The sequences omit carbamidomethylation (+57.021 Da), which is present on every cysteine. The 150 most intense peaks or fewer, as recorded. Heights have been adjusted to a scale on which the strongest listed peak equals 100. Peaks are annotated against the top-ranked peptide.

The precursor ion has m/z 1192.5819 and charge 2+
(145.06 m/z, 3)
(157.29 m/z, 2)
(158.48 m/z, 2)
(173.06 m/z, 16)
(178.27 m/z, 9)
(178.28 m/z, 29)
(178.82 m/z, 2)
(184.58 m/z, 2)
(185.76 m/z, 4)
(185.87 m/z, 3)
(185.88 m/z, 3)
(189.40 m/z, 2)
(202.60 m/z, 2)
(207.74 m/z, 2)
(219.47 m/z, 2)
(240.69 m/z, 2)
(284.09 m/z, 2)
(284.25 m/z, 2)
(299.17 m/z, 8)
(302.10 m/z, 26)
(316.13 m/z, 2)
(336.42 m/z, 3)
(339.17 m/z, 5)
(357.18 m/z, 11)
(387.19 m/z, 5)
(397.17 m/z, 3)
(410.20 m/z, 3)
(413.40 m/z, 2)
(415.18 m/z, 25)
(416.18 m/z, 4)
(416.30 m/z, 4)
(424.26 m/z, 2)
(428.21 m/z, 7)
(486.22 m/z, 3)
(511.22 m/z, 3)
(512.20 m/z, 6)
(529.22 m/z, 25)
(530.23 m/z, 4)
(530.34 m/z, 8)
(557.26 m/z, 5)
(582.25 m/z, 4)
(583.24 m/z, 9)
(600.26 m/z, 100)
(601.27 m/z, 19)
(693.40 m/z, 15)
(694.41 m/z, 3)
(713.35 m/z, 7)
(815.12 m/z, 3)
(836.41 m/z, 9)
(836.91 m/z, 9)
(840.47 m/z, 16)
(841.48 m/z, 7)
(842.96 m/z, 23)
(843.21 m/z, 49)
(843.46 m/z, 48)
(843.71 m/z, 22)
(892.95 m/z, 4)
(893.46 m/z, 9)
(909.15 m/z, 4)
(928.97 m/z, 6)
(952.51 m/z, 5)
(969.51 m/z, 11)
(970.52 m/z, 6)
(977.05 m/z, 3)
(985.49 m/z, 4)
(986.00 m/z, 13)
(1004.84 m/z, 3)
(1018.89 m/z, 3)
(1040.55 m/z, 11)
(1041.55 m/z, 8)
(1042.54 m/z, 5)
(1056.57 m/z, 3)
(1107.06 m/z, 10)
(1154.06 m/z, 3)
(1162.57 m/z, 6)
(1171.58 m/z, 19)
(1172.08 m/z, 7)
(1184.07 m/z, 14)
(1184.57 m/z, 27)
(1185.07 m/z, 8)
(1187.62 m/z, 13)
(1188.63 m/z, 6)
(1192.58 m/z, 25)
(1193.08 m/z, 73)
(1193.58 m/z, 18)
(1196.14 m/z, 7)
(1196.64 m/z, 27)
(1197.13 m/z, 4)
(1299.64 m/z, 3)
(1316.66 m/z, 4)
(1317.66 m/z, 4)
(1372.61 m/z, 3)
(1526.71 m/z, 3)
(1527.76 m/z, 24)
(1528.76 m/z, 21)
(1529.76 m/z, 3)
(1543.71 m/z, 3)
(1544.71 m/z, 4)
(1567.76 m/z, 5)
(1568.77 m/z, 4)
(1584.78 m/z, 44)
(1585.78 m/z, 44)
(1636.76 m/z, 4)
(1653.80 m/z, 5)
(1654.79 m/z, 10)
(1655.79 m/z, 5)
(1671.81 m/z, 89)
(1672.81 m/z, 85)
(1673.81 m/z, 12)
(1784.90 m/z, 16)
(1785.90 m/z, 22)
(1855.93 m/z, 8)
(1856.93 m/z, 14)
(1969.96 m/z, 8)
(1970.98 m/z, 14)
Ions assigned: 145.06 a1, 173.06 b1, 284.09 b2-H2O, 299.17 internal LNA, 302.10 b2, 339.17 internal ELN-H2O, 357.18 internal ELN, 387.19 a3, 397.17 b3-H2O, 415.18 b3, 416.18 b3 isotope, 416.30 y3, 428.21 internal ELNA, 511.22 b4-H2O, 512.20 b4-NH3, 529.22 b4, 530.23 b4 isotope, 530.34 y4, 582.25 b5-H2O, 583.24 b5-NH3, 600.26 b5, 601.27 b5 isotope, 693.40 y5, 694.41 y5 isotope, 713.35 b6, 836.41 y14^2+, 836.91 y14^2+ isotope, 840.47 y6, 841.48 y6 isotope, 892.95 y15^2+, 969.51 y7, 970.52 y7 isotope, 985.49 y17^2+, 1040.55 y8, 1041.55 y8 isotope, 1184.07 parent-NH3^2+, 1184.57 parent-NH3^2+ isotope, 1185.07 parent-NH3^2+ 2nd isotope, 1187.62 y9, 1188.63 y9 isotope, 1192.58 parent^2+, 1299.64 y10-NH3, 1316.66 y10, 1317.66 y10 isotope, 1527.76 y12, 1528.76 y12 isotope, 1529.76 y12 2nd isotope, 1567.76 y13-NH3, 1568.77 y13-NH3 isotope, 1584.78 y13, 1585.78 y13 isotope, 1653.80 y14-H2O, 1654.79 y14-NH3, 1655.79 y14-NH3 isotope, 1671.81 y14, 1672.81 y14 isotope, 1673.81 y14 2nd isotope, 1784.90 y15, 1785.90 y15 isotope, 1855.93 y16, 1856.93 y16 isotope, 1969.96 y17, 1970.98 y17 isotope
First choice: (carb)-EELNAISGPNEFAEFYNRLK, 0.90
Elemental formula: C106H158N28O35; Calculated monoisotopic mass: 2383.1444 Da; Precursor mass error: +2.0 ppm; Cleavages seen: 16 of 19; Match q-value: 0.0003

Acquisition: Species listed for the study: Homo sapiens and Mus musculus. Recorded for this sample: genotype: JMJD5 wild type. The enzyme used for digestion was trypsin. The instrument in this experiment was Orbitrap Fusion Lumos; ions were fragmented by HCD.